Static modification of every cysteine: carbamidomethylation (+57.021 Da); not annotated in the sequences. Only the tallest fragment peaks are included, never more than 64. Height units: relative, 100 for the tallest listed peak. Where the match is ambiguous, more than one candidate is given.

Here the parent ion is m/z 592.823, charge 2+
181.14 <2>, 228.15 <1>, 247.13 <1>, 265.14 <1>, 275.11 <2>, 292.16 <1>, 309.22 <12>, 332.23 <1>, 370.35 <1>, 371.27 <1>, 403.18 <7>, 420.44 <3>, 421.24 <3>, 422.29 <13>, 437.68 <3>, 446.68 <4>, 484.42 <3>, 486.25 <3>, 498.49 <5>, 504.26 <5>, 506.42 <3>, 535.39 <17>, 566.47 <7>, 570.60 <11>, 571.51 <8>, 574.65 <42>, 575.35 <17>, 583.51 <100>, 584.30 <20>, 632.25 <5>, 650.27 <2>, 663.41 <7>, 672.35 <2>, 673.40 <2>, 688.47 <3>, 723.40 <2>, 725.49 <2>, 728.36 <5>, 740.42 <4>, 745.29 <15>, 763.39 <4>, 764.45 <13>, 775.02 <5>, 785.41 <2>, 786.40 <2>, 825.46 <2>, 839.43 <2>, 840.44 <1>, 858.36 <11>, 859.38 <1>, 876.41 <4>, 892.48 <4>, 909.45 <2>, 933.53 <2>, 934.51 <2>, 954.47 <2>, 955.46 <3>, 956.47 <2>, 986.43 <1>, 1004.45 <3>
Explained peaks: {"prec-H2O(2+)": 583.51, "y4": 535.39, "b6-H2O": 745.29, "y6": 764.45, "y3": 422.29, "y2": 309.22, "b7-H2O": 858.36, "b3-H2O": 403.18, "y5": 663.41, "b5-H2O": 632.25, "b4-H2O": 504.26, "b6": 763.39, "y7": 892.48, "b7": 876.41, "b8": 1004.45, "b5": 650.27, "y1": 181.14, "b2-H2O": 275.11, "a2": 265.14}
Proposed peptide: EYQTQLIQR(+6)
Posterior probability: 0.99
Modified residues: a heavy SILAC label on R9
Intensity explained: 55%
Backbone bonds with an ion: 7 of 8
Source protein: Cytoplasmic dynein 1 heavy chain 1 (DYNC1H1, Q14204)
Residues: 603-611
Observed mass: 1183.631 Da

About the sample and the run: Sampled organism(s): Homo sapiens. Experimental condition: strain: 293T; material: cell lysate; extract: streptavidin affinity purification. Protein cleavage by trypsin. Acquisition instrument: LTQ Orbitrap Velos. The fragment scans are low resolution (about ±0.5 m/z).